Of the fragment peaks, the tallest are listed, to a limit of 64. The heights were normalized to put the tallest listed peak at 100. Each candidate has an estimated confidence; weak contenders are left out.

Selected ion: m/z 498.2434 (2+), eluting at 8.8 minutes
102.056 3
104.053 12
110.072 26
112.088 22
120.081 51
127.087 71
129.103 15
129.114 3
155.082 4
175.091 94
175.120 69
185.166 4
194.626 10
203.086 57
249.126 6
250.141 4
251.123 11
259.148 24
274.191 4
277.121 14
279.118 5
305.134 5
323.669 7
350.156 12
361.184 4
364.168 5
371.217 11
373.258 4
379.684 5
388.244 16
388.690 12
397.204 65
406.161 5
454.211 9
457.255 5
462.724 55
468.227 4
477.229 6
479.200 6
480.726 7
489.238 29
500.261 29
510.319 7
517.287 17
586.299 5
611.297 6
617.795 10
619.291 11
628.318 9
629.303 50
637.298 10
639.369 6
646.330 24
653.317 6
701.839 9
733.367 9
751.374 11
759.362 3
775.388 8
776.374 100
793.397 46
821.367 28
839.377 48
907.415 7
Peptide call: AMFEEGRR (0.99)
Molecular formula: C41H66N14O13S
Mass error: +6.8 ppm
Matched intensity: 74%
Cleavages seen: 6 of 7
Source protein: Aminotransferase (DEACI_0575, A0A8S0WNT7)
Protein positions: 18-25
Ions assigned: 102.056 imm E, 104.053 imm M, 112.088 imm R-NH3, 120.081 imm F, 129.114 imm R, 175.091 a2, 175.120 y1, 203.086 b2, 249.126 int FE-CO, 250.141 y4-H2O++, 251.123 int MF-CO, 259.148 y4++, 277.121 int FE, 279.118 int MF, 323.669 y5++, 350.156 b3, 371.217 y3-NH3, 388.244 y3, 388.690 y6-NH3++, 397.204 y6++, 406.161 int FEE, 454.211 y7-NH3++, 462.724 y7++, 479.200 b4, 489.238 precursor-H2O++, 500.261 y4-NH3, 517.287 y4, 628.318 y5-H2O, 629.303 y5-NH3, 646.330 y5, 775.388 y6-H2O, 776.374 y6-NH3, 793.397 y6, 821.367 b7, 907.415 y7-NH3

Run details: The material is from Acididesulfobacillus acetoxydans. Sample conditions: strain: DSM 29876; material: cells; medium: anoxic basal medium with glycerol and yeast extract; time: mid-exponential phase; treatment: nitrate as electron acceptor (20 mM nitrate). Digestion of the proteins employed trypsin. Which instrument and fragmentation? Orbitrap Exploris 480 and HCD.